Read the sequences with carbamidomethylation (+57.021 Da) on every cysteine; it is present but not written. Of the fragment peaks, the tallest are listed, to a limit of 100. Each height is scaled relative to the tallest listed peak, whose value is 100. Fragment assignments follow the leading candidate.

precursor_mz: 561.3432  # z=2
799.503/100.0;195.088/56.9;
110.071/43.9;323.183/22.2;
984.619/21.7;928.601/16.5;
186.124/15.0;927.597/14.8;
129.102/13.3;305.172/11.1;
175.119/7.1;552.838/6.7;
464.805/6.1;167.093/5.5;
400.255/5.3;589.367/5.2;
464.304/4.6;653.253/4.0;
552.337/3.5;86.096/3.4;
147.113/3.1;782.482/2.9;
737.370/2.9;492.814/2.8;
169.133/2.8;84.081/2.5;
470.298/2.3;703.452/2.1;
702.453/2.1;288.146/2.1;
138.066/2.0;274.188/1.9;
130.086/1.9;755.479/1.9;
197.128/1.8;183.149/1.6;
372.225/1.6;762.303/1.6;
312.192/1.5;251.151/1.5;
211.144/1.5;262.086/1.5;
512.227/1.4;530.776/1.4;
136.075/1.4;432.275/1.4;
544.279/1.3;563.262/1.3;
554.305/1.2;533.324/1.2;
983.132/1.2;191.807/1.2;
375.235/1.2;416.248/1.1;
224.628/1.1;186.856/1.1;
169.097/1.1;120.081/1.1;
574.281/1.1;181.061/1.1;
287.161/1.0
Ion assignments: 175.119: y1 +R | 274.188: y2 +V | 375.235: y3 +T | 589.367: y5 +TL | 702.453: y6 +I | 799.503: y7 +P | 400.255: y7²⁺ | 927.597: y8 +K | 464.304: y8²⁺ | 984.619: y9 +G | 492.814: y9²⁺ | 195.088: b2 +HG | 323.183: b3 +K | 533.324: b5 +PI | 782.482: y7-NH3 | 305.172: b3-H2O | 167.093: a2 | 552.337: p-H2O²⁺ | 183.149: PI-CO internal | 186.124: GK internal | 211.144: PI internal | 312.192: PIT internal | 84.081: imm K-NH3 | 86.096: imm L/I | 110.071: imm H | 928.601: y8 isotope
First choice: HGKPITLTVR, probability 0.50; alternatively HGKPLTLTVR, probability 0.50

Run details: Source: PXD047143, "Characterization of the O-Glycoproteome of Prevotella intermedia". The sample is from Prevotella intermedia ATCC 25611 = DSM 20706. Experimental condition: strain: ATCC 25611. Proteins were proteolysed with trypsin. Spectra were acquired on Orbitrap Fusion Lumos.